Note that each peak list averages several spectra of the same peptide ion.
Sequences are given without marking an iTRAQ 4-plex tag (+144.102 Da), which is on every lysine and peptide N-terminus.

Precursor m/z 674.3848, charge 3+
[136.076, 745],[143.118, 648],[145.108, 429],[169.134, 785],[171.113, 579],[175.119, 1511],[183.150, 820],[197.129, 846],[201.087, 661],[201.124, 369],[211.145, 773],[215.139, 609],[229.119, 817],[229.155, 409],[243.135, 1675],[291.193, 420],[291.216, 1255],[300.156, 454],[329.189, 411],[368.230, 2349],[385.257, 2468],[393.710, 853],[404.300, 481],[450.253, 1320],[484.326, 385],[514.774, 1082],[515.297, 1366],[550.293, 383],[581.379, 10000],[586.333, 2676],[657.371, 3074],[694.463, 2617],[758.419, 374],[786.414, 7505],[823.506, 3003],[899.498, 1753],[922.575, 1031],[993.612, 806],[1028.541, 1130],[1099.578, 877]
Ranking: {"LQEAAELEAVELPVPIR": 0.99}
PTMs: only the fixed ones
Stretches of unproven order: L1-E3, P15-I16
Matched peaks:
* 175.119 = y1+
* 385.257 = y3+
* 484.326 = y4+
* 581.379 = y5+
* 291.193 = y5++
* 694.463 = y6+
* 823.506 = y7+
* 922.575 = y8+
* 993.612 = y9+
* 515.297 = b3+
* 586.333 = b4+
* 657.371 = b5+
* 786.414 = b6+
* 899.498 = b7+
* 1028.541 = b8+
* 1099.578 = b9+
* 758.419 = a6+
* 143.118 = int(AV-CO)
* 169.134 = int(PV-CO)
* 171.113 = int(AV)
* 183.150 = int(LP-CO)
* 197.129 = int(PV)
* 201.087 = int(EA)
* 201.124 = int(VE-CO)
* 211.145 = int(LP)
* 215.139 = int(EL-CO)
* 229.119 = int(VE)
* 243.135 = int(EL)
* 300.156 = int(EAV)
* 145.108 = whole tag

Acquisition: Derived from Plasmodium falciparum. Note that fragmentation was by HCD.